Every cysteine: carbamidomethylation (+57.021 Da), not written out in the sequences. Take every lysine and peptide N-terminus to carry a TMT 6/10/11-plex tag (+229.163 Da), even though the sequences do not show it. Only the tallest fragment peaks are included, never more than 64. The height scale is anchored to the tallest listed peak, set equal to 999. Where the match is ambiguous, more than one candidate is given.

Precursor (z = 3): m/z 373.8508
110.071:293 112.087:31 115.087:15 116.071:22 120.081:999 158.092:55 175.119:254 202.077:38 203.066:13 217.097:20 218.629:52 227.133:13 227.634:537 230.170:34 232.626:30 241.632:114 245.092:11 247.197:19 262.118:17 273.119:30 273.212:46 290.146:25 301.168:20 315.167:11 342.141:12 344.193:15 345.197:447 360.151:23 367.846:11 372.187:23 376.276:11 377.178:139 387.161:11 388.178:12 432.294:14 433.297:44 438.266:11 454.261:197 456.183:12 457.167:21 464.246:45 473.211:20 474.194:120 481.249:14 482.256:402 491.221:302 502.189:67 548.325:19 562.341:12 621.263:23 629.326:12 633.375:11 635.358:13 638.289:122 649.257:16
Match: DHFNSDR
Probability correct: 99%
Also possible: none in contention
PTMs: only the fixed ones; Formula: C44[13C]4H71N14[15N]O16; Precursor error: -0.2 ppm; Backbone bonds with an ion: 6 of 6; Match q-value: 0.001; Protein match: Alpha-glucan family phosphorylase (glgP, A0A411DPW3); Residues: 534-540; Neutral mass: 1118.531 Da
Identified fragments: 175.119 -> y1 | 290.146 -> y2 | 377.178 -> y3 | 491.221 -> y4 | 638.289 -> y5 | 388.178 -> y6 2+ | 345.197 -> b1 | 482.256 -> b2 | 241.632 -> b2 2+ | 629.326 -> b3 | 315.167 -> b3 2+ | 372.187 -> b4 2+ | 158.092 -> y1-NH3 | 273.119 -> y2-NH3 | 360.151 -> y3-NH3 | 473.211 -> y4-H2O | 474.194 -> y4-NH3 | 621.263 -> y5-NH3 | 464.246 -> b2-H2O | 232.626 -> b2-H2O 2+ | 454.261 -> a2 | 367.846 -> prec-H2O 3+ | 203.066 -> internal SD | 262.118 -> internal FN | 110.071 -> immonium H | 112.087 -> immonium R-NH3 | 120.081 -> immonium F | 230.170 -> tag ion

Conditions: This sample is of Chryseobacterium sp. P567 origin. Conditions of this sample: strain: WX1; material: cells; time: 24 h; medium: doxycycline degradation medium. For digestion, trypsin was used. The spectra come from Orbitrap Exploris 480, and fragmentation was by HCD.